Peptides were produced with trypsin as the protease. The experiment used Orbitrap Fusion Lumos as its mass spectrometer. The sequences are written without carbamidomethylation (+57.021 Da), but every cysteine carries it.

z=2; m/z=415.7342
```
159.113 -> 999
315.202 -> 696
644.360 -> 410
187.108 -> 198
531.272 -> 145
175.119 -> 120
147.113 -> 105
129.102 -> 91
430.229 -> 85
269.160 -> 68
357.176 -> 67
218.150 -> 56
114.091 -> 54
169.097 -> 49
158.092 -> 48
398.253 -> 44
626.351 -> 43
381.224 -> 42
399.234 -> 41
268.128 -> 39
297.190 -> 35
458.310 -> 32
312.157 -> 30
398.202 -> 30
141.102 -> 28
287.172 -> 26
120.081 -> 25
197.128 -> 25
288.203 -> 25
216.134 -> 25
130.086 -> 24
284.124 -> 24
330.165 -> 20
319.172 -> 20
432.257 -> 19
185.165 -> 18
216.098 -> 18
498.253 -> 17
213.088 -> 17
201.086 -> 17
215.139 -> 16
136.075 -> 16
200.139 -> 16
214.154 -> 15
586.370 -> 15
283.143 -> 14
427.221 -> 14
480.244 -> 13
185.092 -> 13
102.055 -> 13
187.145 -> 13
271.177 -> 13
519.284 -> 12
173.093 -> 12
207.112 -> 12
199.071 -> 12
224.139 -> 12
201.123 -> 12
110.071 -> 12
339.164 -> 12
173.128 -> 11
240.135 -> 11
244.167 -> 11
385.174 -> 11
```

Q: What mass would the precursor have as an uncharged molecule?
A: A neutral mass of 829.454 Da follows from (m/z − 1.00728) × 2.

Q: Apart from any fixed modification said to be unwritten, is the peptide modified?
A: No modifications to list.

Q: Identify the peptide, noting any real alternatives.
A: SVLTDPAK
Certainty: 99%

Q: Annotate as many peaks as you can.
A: y1-H2O = 129.102 | y1-NH3 = 130.086 | y1 = 147.113 | a2 = 159.113 | b2-H2O = 169.097 | internal DP-CO = 185.092 | b2 = 187.108 | internal LT-CO = 187.145 | internal LT-H2O = 197.128 | y2-H2O = 200.139 | y2-NH3 = 201.123 | internal DP = 213.088 | internal LT = 215.139 | y2 = 218.150 | internal DPA = 284.124 | y3-H2O = 297.190 | internal LTD-H2O = 312.157 | y3 = 315.202 | internal LTD = 330.165 | internal TDPA = 385.174 | internal LTDP = 427.221 | y4 = 430.229 | b5-H2O = 498.253 | y5 = 531.272 | y6-H2O = 626.351 | y6 = 644.360

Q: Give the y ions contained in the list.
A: y1, y2, y3, y4, y5 and y6.

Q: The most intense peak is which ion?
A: mz=159.113; ion=a2; description=the first 2 residues (SV), charge 1+, minus CO

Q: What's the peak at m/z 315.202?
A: The annotation at m/z 315.202 is y3, which stands for the last 3 residues (PAK), charge 1+.